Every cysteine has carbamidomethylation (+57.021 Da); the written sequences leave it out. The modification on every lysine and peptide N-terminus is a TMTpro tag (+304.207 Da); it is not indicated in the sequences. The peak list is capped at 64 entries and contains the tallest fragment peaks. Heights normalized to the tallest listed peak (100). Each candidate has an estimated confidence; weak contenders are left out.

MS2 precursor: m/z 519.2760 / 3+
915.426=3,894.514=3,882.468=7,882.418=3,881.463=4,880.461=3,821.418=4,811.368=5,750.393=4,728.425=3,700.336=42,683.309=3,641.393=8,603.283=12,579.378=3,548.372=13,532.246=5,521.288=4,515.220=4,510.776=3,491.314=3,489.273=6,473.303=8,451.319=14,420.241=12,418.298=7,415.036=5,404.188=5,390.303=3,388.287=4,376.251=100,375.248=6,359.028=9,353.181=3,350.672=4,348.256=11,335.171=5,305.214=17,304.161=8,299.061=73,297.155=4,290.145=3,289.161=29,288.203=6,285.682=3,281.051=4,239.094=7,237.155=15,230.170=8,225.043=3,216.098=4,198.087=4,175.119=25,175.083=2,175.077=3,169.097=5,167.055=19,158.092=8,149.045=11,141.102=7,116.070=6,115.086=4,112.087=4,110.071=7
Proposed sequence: APPASQPAQDGGR
Assignment confidence: firm, 99%
Other candidates: nothing close
Calculated mass: 1554.8075 Da
Precursor error: -0.9 ppm
Share of listed intensity explained: 51%
Bond coverage: 10 of 12
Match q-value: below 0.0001
From protein: Carnosine N-methyltransferase (Carnmt1, Q80UY1)
Residues: 7-19
Taxon: Mus musculus
Fragment annotation: 376.251 (b1); 700.336 (y7); 289.161 (y3); 175.119 (y1); 305.214 (intact tag); 603.283 (y6); 348.256 (a1); 473.303 (b2); 641.393 (b4); 158.092 (y1-NH3); 141.102 (PA-CO internal); 404.188 (y4); 169.097 (PA internal); 532.246 (y5); 811.368 (y8-NH3); 112.087 (immonium R-NH3); 297.155 (QPA internal); 515.220 (y5-NH3); 198.087 (SQ-H2O internal); 350.672 (y7(2+)); 216.098 (SQ internal); 353.181 (PPAS internal); 683.309 (y7-NH3); 728.425 (b5); 915.426 (y9)

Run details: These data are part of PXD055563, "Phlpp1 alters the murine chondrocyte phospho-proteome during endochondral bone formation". The sample derives from Mus musculus. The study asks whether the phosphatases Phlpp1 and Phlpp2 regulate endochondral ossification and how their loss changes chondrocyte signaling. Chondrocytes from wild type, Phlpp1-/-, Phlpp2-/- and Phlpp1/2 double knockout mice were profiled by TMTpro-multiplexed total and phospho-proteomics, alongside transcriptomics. Recorded for this sample: material: chondrocytes; extract: total protein (unenriched); fraction: 05. Digestion was done with trypsin. Spectra from Orbitrap Fusion Lumos.